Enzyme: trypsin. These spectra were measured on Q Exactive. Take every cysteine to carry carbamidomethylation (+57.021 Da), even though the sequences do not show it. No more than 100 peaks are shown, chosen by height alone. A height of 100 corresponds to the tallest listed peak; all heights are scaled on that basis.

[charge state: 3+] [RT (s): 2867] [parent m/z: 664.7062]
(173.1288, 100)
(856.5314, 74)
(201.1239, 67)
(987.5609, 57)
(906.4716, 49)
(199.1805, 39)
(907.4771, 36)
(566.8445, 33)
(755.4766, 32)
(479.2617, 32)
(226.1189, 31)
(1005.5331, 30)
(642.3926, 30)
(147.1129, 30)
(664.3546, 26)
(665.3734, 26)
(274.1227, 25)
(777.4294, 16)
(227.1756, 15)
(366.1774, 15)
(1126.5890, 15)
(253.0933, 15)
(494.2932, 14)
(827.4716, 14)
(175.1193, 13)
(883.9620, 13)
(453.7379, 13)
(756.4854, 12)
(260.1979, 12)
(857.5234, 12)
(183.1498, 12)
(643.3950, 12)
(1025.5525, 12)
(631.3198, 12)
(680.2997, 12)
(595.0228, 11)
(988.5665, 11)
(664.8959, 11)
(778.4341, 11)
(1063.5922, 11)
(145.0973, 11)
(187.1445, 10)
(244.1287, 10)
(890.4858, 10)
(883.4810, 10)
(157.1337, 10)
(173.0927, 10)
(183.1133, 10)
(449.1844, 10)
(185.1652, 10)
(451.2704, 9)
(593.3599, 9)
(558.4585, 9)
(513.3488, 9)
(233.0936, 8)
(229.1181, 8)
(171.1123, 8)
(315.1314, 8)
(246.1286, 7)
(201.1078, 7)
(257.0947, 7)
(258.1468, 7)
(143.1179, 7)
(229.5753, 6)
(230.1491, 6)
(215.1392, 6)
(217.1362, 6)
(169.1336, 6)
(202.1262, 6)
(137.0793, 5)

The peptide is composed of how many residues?
Number of residues: 17.

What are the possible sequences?
ILDHLGQEVMTLERPLK
Assignment confidence: almost certain
Close rivals: n/a

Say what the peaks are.
mz,ion
147.1129,y1
260.1979,y2
513.3488,y4
642.3926,y5
755.4766,y6
856.5314,y7
987.5609,y8
494.2932,y8++
883.4810,y15++
227.1756,b2
479.2617,b4
777.4294,b7
906.4716,b8
453.7379,b8++
1005.5331,b9
199.1805,a2
451.2704,a4
143.1179,int. LG-CO
171.1123,int. LG
187.1445,int. TL-CO
201.1239,int. LD-CO
215.1392,int. TL
229.1181,int. LD
233.0936,int. MT
253.0933,int. DH
315.1314,int. GQE
366.1774,int. LDH
202.1262,int. LD-CO M+1
643.3950,y5 M+1
756.4854,y6 M+1
778.4341,b7 M+1
907.4771,b8 M+1
988.5665,y8 M+1